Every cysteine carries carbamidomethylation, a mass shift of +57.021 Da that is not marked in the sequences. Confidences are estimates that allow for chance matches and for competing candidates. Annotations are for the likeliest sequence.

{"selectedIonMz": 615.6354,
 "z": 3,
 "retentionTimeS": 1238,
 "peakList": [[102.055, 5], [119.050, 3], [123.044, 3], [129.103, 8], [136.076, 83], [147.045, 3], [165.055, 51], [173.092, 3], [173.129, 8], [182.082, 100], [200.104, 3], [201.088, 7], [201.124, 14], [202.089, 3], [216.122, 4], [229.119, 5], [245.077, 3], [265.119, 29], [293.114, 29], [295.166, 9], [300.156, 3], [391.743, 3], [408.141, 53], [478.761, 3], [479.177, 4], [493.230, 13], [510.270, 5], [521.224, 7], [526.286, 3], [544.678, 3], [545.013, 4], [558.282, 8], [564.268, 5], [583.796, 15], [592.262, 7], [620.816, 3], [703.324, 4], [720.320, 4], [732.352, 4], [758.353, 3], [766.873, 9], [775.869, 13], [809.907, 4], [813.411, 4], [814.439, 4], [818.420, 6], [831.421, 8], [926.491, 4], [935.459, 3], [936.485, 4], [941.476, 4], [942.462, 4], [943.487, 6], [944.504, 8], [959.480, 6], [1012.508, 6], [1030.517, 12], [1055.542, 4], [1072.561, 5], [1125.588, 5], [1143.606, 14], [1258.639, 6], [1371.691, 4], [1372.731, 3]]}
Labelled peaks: 182.08 -> y1, 295.17 -> y2, 1125.59 -> y10, 293.11 -> b2, 408.14 -> b3, 521.22 -> b4, 592.26 -> b5, 720.32 -> b6, 935.46 -> b8, 732.35 -> b13(2+), 775.87 -> b14(2+), 493.23 -> y4-18, 564.27 -> y5-18, 766.87 -> b14-18(2+), 265.12 -> a2, 173.09 -> int(AE-28), 173.13 -> int(SL-28), 200.10 -> int(AQ), 201.09 -> int(AE), 201.12 -> int(SL), 229.12 -> int(DI), 245.08 -> int(ED), 300.16 -> int(DIA), 102.06 -> immonium E, 136.08 -> immonium Y
Assignment: YEDIAQKSKAEAESLY - 99%
Modified residues: none
Molecular formula: C81H125N19O30
Protein match: Keratin, type II cytoskeletal 1 (KRT1, P04264)
Residues: 358-373
Species: Homo sapiens
Measured neutral mass: 1843.884 Da
Cleavage: one end was not made by the enzyme
Residues whose order the peaks leave open: Y1-E2, K7-S8, K9-E13

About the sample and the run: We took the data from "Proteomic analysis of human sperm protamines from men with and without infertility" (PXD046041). The biological source of the sample is Homo sapiens. Sample details: material: sperm; extract: acid-extracted protamines, gel bands of protamine 1 and 2. Proteins were digested with chymotrypsin. What were the spectra measured on? Orbitrap Fusion Lumos.